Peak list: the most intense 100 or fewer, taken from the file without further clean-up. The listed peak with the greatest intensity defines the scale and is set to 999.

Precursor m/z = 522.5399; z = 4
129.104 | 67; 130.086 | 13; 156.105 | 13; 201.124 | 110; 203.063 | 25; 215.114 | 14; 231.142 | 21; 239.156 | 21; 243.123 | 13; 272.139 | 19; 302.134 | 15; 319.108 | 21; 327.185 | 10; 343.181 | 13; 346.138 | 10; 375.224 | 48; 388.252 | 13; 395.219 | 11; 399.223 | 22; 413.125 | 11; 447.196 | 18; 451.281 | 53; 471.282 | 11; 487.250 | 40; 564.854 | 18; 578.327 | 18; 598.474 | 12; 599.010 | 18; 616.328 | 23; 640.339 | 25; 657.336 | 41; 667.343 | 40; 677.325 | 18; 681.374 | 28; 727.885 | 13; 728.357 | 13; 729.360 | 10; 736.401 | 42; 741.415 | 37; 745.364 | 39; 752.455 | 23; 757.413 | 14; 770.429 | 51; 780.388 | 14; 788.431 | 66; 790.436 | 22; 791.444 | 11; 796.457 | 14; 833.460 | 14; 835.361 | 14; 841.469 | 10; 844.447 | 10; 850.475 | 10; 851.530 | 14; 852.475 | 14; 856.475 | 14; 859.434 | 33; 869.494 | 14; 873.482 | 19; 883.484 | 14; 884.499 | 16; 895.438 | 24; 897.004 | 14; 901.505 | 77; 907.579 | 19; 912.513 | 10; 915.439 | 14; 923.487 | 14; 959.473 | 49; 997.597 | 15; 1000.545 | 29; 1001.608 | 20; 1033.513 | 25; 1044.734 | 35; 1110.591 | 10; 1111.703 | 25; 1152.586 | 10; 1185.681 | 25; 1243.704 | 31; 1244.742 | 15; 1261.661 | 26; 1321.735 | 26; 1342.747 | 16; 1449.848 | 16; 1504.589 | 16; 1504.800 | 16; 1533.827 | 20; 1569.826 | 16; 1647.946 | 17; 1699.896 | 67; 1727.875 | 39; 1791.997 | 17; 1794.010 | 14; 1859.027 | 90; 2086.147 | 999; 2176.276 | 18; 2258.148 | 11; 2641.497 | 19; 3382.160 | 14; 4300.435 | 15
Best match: DIM[Oxidation]RVNVDKVLERDQKL (99%)
Monoisotopic mass: 2086.1205 Da
Error: +4.8 ppm
Peak identities: a2 at 201.124; y3 at 388.252; y9++ at 564.854; b6-CH4SO at 681.374; b6-NH3 at 728.357; b6-NH3 13C at 729.360; b6 at 745.364; y6-H2O at 770.429; y6 at 788.431; b14-H2O++ at 841.469; b7 at 844.447; b14++ at 850.475; y14++ at 856.475; y7-H2O at 883.484; y7-NH3 at 884.499; y7 at 901.505; b8 at 959.473; y8 at 1000.545; y10 at 1243.704; y11 at 1342.747; b14 at 1699.896; y15 at 1859.027

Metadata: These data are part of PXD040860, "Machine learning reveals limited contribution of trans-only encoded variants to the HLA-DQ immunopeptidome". The biological material was derived from Homo sapiens. HLA-DQ-bound peptides were purified with an HLA-DQ-specific antibody from 16 HLA-homozygous B lymphoblastoid cell lines covering 14 frequent HLA-DQ molecules. The data were used to train and evaluate a peptide presentation predictor and to test whether trans-only HLA-DQ alpha/beta variants contribute to the HLA-DQ immunopeptidome. Each cell line's eluate was fractionated by reversed-phase HPLC, and each fraction was run separately. Sample details: run type: fraction series; strain: IHW09023; material: HLA-homozygous B lymphoblastoid cells; medium: RPMI with 15% fetal bovine serum and sodium pyruvate; extract: HLA-DQ-bound peptides (SPVL3 antibody affinity eluate); fraction: RP-HPLC fraction 22. No digest: the peptides were measured without adding a protease. Spectra from TripleTOF 5600.